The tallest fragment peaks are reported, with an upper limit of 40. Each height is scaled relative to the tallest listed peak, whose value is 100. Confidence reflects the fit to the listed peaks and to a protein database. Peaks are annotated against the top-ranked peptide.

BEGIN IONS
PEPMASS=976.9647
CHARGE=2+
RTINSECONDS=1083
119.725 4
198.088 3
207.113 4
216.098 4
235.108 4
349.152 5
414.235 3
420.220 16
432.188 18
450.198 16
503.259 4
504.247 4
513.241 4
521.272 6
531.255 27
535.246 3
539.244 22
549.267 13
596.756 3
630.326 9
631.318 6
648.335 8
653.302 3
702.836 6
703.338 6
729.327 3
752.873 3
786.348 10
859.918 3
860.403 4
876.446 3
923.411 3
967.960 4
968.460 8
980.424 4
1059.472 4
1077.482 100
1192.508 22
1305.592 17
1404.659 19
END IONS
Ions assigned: 420.220 (y_4), 535.246 (y_5), 729.327 (y_7), 786.348 (y_8), 923.411 (y_9), 980.424 (y_10), 1077.482 (y_11), 539.244 (y_11++), 1192.508 (y_12), 596.756 (y_12++), 1305.592 (y_13), 653.302 (y_13++), 1404.659 (y_14), 702.836 (y_14++), 859.918 (y_17++), 235.108 (b_2), 349.152 (b_3), 450.198 (b_4), 549.267 (b_5), 648.335 (b_6), 876.446 (b_8), 1059.472 (y_11-H2O), 432.188 (b_4-H2O), 531.255 (b_5-H2O), 630.326 (b_6-H2O), 207.113 (a_2), 521.272 (a_5), 967.960 (prec-H2O++), 198.088 (int NT-H2O), 216.098 (int NT), 414.235 (int NTVV), 703.338 (y_14++ isotope), 968.460 (prec-H2O++ isotope)
Likeliest peptide: SFNTVVIDPGHGGHDSGTR
Probability correct: 99%
PTMs: none
Formula: C82H125N27O29
Matched intensity: 93%
Protein's organism: Akkermansia muciniphila

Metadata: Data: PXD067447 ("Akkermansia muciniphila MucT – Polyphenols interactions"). Organism of origin: Akkermansia muciniphila ATCC BAA-835. Conditions of this sample: strain: MucT (ATCC BAA-835); material: cells; medium: basal medium; treatment: vehicle control; time: 12 h. Cleavage enzyme: trypsin. Spectra were recorded on Orbitrap Exploris 480 using HCD fragmentation.